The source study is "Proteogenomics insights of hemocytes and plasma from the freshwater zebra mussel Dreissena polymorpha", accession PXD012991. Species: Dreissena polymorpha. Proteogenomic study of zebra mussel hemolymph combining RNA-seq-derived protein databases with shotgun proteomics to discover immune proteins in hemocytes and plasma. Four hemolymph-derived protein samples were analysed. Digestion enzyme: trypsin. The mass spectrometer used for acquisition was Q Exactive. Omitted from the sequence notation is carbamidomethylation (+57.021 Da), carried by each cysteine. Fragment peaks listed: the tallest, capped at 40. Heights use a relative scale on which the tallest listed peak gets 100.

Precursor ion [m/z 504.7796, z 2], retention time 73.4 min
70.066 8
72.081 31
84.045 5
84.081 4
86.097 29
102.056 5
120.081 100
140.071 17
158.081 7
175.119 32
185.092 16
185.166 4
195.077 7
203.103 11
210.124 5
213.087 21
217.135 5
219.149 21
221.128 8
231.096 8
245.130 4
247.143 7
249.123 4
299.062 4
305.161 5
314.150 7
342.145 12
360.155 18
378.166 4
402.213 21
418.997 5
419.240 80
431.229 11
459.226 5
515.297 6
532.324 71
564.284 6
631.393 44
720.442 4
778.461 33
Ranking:
1) ETFVLPFR	99%
Mods: none
Formula: C49H73N11O12
Precursor mass error: +0.6 ppm
Bonds covered: 5 of 7
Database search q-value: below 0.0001
Order not fixed by the main ion series: E1-T2, P6-F7
Annotation:
175.119 y1
419.240 y3
532.324 y4
631.393 y5
778.461 y6
231.096 b2
378.166 b3
305.161 y2-NH3
402.213 y3-NH3
515.297 y4-NH3
213.087 b2-H2O
360.155 b3-H2O
459.226 b4-H2O
102.056 a1
203.103 a2
217.135 int PF-CO
219.149 int FV-CO
221.128 int TF-CO
245.130 int PF
247.143 int FV
249.123 int TF
70.066 P immonium
72.081 V immonium
84.045 E-H2O immonium
86.097 L/I immonium
120.081 F immonium